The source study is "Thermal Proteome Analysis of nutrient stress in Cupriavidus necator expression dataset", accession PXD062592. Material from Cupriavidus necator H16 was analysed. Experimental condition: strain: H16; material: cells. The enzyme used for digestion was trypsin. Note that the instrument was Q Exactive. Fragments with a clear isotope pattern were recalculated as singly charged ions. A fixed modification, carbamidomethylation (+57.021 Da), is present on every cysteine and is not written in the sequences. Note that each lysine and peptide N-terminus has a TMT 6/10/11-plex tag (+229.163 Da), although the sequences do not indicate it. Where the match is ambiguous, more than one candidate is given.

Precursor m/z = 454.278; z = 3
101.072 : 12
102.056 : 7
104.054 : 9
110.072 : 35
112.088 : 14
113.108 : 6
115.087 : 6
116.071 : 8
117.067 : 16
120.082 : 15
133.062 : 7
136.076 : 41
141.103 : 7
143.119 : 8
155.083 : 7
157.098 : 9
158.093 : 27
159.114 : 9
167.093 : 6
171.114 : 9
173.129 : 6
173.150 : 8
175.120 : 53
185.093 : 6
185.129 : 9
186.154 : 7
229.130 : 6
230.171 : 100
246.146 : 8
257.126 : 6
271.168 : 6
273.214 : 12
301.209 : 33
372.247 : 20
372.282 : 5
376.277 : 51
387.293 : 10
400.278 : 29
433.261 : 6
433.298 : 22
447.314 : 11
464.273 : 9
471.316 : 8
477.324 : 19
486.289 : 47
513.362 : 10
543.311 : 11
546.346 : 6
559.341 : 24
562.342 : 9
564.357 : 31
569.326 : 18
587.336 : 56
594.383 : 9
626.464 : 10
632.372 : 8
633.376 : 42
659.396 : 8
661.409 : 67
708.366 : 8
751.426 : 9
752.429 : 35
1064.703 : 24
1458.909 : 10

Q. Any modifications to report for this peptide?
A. No, none to report.

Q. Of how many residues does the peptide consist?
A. 9 amino acid residues.

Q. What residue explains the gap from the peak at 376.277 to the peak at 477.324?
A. Observed 101.047, residue mass 101.048, matched to threonine (T).

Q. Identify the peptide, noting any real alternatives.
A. {"AANTIPSTK": 0.99}

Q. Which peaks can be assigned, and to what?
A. y1+ 376.277, y2+ 477.324, y3+ 564.357, y4+ 661.409, b1+ 301.209, b2+ 372.247, b3+ 486.289, b4+ 587.336, y3-H2O+ 546.346, b4-H2O+ 569.326, a1+ 273.214, a4+ 559.341, cleaved tag 230.171

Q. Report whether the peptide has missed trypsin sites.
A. No.